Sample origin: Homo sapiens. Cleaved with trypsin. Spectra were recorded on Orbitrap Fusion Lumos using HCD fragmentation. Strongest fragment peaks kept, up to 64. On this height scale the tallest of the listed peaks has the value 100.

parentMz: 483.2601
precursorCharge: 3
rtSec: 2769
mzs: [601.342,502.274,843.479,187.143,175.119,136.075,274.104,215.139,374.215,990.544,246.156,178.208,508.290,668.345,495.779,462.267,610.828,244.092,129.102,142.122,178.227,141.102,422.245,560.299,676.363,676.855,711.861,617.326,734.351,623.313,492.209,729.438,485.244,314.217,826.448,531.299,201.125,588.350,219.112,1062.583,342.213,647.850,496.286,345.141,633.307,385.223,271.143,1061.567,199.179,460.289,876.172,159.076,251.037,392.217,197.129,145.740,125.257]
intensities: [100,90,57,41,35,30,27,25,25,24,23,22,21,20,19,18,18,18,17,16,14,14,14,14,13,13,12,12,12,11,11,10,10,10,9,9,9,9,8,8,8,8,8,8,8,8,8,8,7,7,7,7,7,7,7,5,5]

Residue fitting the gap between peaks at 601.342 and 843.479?
The distance between the peaks is 242.137, which fits the residue mass of lysine (K) with a diglycine remnant of ubiquitin, 242.138.

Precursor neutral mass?
The neutral mass is 1446.758 Da, from (m/z − 1.00728) × 3.

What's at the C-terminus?
That is arginine (R).

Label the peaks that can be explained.
175.119 → y1 +R
246.156 → y2 +A
374.215 → y3 +Q
502.274 → y4 +Q
601.342 → y5 +V
843.479 → y6 +K(gg)
422.245 → y6²⁺
990.544 → y7 +F
495.779 → y7²⁺
1061.567 → y8 +A
531.299 → y8²⁺
617.326 → y10²⁺ +GD
215.139 → b2 +IT
485.244 → y4-NH3
826.448 → y6-NH3
197.129 → b2-H2O
187.143 → a2
159.076 → int TG
219.112 → int AF
244.092 → int GDA
274.104 → int TGD
314.217 → int K(gg)V-CO
342.213 → int K(gg)V
345.141 → int TGDA

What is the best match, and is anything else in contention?
1. ITGDAFK(gg)VQQAR, probability 99%

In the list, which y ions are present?
y1, y2, y3, y4, y5, y6, y7, y8 and y10.

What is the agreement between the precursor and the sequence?
Calculated m/z: 483.2599; error: +0.4 ppm.

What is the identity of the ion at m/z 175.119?
The ion at m/z 175.119 is y1, corresponding to the last residue (R), charge 1+.